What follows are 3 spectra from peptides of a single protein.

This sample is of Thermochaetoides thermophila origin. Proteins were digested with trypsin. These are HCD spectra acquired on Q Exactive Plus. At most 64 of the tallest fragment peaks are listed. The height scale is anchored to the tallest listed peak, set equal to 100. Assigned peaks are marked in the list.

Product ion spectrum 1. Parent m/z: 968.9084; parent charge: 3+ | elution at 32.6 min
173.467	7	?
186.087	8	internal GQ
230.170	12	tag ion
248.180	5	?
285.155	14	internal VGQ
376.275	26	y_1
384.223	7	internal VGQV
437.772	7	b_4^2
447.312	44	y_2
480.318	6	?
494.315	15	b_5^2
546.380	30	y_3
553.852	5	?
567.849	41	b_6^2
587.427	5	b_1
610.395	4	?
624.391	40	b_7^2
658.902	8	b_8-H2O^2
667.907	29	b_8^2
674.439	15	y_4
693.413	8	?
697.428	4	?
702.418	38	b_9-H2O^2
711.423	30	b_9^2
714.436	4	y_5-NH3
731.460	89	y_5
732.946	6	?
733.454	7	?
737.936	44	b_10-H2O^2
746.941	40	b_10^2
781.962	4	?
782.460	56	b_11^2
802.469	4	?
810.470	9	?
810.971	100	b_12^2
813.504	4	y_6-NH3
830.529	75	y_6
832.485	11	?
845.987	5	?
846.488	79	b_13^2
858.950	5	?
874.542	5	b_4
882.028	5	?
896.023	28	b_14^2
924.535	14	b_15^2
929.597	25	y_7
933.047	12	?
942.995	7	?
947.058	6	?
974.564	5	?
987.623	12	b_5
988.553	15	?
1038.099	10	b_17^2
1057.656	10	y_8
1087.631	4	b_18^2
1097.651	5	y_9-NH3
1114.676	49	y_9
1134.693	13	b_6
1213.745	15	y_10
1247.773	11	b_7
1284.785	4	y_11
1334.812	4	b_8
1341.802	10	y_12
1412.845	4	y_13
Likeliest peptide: [TMT6plex]-K[TMT6plex]GETIFISSAAGAVGQVVGQVAK[TMT6plex] - 99%

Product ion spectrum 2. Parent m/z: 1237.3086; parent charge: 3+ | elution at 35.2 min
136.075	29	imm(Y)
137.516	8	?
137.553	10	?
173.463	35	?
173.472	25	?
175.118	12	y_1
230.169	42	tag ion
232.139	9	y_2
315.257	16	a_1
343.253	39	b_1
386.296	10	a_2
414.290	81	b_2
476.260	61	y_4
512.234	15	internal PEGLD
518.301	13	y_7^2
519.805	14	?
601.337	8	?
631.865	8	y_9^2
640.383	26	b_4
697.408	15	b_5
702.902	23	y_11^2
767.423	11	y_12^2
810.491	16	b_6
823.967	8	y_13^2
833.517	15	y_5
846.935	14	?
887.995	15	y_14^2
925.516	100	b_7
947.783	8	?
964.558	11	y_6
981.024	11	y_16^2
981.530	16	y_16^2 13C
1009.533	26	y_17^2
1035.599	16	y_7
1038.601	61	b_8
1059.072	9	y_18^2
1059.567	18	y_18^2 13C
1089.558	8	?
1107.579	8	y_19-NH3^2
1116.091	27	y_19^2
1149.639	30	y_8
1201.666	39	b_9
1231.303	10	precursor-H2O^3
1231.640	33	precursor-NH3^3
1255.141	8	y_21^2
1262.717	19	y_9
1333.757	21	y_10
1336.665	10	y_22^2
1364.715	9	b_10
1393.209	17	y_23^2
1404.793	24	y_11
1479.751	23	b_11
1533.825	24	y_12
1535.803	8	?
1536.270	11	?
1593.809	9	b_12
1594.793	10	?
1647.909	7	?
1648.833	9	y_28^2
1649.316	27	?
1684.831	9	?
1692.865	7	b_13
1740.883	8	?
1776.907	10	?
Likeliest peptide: [TMT6plex]-LAPEGLDIYYDNVGGEQLEAALNAMK[TMT6plex]PFGR - 99%

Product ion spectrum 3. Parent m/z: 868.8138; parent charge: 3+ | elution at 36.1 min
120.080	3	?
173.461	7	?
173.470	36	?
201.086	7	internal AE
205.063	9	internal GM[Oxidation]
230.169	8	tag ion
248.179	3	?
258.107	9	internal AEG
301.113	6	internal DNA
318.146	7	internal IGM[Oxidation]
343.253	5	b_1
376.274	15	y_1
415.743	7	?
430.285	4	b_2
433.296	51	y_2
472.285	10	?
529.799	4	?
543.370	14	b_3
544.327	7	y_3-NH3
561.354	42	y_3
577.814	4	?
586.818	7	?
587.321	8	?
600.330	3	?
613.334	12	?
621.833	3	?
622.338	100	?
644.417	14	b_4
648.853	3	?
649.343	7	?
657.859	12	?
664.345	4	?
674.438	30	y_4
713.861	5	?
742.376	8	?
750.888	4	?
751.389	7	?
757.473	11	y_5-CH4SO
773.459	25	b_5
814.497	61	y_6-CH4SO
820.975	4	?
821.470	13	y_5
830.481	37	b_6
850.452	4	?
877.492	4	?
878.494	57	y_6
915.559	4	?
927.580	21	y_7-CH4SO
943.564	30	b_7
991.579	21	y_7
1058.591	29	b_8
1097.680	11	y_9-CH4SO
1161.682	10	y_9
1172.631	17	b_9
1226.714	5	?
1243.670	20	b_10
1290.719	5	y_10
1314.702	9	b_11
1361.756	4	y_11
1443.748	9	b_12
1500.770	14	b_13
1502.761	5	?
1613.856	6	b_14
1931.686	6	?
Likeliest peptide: [TMT6plex]-LSITEGIDNAAEGLIGM[Oxidation]LQGK[TMT6plex] - 99%

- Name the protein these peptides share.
  Dehydrogenase FUB6 (CTHT_0049510, G0SBA4, Chaetomium thermophilum).

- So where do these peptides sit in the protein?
  KGETIFISSAAGAVGQVVGQVAK (164-186), LAPEGLDIYYDNVGGEQLEAALNAMKPFGR (229-258), LSITEGIDNAAEGLIGMLQGK (326-346).

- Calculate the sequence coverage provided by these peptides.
  Sequence coverage is 21% (74 of 359 residues).